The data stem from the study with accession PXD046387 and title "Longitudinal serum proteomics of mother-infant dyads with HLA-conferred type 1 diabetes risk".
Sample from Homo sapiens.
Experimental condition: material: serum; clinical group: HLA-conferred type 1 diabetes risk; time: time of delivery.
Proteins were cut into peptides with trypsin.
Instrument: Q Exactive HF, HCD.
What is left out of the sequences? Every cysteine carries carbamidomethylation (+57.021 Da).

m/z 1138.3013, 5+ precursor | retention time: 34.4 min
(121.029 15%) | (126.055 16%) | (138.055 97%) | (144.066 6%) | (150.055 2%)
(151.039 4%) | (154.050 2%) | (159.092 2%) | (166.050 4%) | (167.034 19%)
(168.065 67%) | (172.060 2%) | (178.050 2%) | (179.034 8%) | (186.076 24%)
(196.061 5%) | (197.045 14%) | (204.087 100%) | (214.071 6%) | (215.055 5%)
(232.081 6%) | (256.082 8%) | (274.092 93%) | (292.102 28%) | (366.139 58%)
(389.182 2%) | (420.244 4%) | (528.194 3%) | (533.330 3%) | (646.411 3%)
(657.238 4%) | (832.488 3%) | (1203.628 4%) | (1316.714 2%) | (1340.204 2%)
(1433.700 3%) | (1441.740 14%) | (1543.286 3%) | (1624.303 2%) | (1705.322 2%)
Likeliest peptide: MVSHHN(HexNAc5Hex6Fuc1NeuAc3)LTTGATLINEQWLLTTAK at M+1 - strong
Elemental formula: C233H377N41O119S; Calculated mass: 5685.4430 Da; Intensity explained: 81%; Neutral mass: 5686.470 Da (M+1 peak); Order not shown by the fragments: M1-L13, N15-Q17, T21-K24
Identified fragments:
(121.029 15%) n/a | (126.055 16%) n/a | (138.055 97%) ox HexNAc fragment | (144.066 6%) ox HexNAc fragment | (150.055 2%) n/a
(151.039 4%) n/a | (154.050 2%) n/a | (159.092 2%) W immonium | (166.050 4%) n/a | (167.034 19%) n/a
(168.065 67%) ox HexNAc-2H2O | (172.060 2%) n/a | (178.050 2%) n/a | (179.034 8%) n/a | (186.076 24%) ox HexNAc-H2O
(196.061 5%) n/a | (197.045 14%) n/a | (204.087 100%) ox HexNAc | (214.071 6%) n/a | (215.055 5%) n/a
(232.081 6%) n/a | (256.082 8%) n/a | (274.092 93%) ox NeuAc-H2O | (292.102 28%) ox NeuAc | (366.139 58%) ox HexHexNAc
(389.182 2%) n/a | (420.244 4%) y4 | (528.194 3%) ox Hex2HexNAc | (533.330 3%) y5 | (646.411 3%) y6
(657.238 4%) ox HexHexNAcNeuAc | (832.488 3%) y7 | (1203.628 4%) y10 | (1316.714 2%) y11 | (1340.204 2%) Y0++
(1433.700 3%) n/a | (1441.740 14%) Y1++ | (1543.286 3%) Y2++ | (1624.303 2%) Y3++ | (1705.322 2%) Y4++